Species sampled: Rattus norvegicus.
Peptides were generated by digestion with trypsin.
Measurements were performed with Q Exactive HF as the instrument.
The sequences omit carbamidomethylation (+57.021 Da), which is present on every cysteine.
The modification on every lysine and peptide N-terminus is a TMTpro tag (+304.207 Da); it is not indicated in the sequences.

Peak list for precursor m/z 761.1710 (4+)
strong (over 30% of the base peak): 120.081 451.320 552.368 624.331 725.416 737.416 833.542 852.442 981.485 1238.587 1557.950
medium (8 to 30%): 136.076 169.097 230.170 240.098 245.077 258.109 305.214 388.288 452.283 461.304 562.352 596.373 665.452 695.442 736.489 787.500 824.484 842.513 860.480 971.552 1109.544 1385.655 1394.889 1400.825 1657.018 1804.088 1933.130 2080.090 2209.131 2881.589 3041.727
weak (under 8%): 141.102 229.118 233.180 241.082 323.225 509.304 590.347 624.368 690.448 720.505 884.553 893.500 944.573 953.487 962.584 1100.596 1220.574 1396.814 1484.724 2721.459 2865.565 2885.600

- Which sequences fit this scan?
  FGDLDEQEFVYKEPAITK
Confidence: almost certain

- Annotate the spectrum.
  451.320 = y1; 552.368 = y2; 665.452 = y3; 736.489 = y4; 833.542 = y5; 962.584 = y6; 1394.889 = y7; 1557.950 = y8; 1657.018 = y9; 1804.088 = y10; 1933.130 = y11; 452.283 = b1; 509.304 = b2; 624.331 = b3; 737.416 = b4; 852.442 = b5; 981.485 = b6; 1109.544 = b7; 1238.587 = b8; 1385.655 = b9; 1484.724 = b10; 2080.090 = b12; 2209.131 = b13; 944.573 = y6-H2O; 1220.574 = b8-H2O; 953.487 = a6; 141.102 = internal PA-CO; 169.097 = internal PA; 229.118 = internal DL; 240.098 = internal EQ-H2O; 245.077 = internal DE; 258.109 = internal EQ; 562.352 = internal KE; 596.373 = internal YK; 695.442 = internal VYK; 725.416 = internal YKE; 824.484 = internal VYKE; 842.513 = internal FVYK; 120.081 = Imm-F; 136.076 = Imm-Y; 305.214 = tag ion

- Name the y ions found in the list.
  y1, y2, y3, y4, y5, y6, y7, y8, y9, y10 and y11.